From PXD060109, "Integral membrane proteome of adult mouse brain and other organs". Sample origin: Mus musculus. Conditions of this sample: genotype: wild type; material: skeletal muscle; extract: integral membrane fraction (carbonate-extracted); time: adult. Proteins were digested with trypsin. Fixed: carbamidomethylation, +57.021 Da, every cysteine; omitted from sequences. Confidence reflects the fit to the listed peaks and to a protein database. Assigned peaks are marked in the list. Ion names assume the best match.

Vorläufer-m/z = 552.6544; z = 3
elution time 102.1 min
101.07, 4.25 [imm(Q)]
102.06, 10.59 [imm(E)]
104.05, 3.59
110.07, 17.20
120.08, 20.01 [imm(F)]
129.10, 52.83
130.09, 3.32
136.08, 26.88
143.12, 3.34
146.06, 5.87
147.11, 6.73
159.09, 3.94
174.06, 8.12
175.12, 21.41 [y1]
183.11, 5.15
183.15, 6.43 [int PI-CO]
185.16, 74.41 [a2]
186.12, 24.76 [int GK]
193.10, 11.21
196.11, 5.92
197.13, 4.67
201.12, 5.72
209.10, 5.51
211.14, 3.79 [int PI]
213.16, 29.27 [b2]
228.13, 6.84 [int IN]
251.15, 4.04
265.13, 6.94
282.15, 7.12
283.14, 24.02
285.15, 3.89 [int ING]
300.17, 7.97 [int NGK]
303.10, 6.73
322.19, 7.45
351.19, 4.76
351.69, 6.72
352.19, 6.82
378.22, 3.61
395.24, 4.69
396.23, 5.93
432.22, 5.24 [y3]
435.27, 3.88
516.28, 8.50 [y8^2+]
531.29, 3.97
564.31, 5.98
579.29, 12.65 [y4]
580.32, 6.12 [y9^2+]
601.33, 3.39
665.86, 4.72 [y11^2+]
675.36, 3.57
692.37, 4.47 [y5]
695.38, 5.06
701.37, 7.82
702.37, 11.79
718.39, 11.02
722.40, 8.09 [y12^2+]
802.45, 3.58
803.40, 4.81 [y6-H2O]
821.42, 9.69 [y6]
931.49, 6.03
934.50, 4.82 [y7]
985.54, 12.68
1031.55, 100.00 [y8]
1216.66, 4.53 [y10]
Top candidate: LVINGKPIT[Formyl]IFQER, highly likely
Mods: formylation on T9
Error: +0.4 ppm
Explained intensity: 53%
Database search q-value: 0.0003
Measured neutral mass: 1654.941 Da
Stretches of unproven order: L1-V2, Q12-E13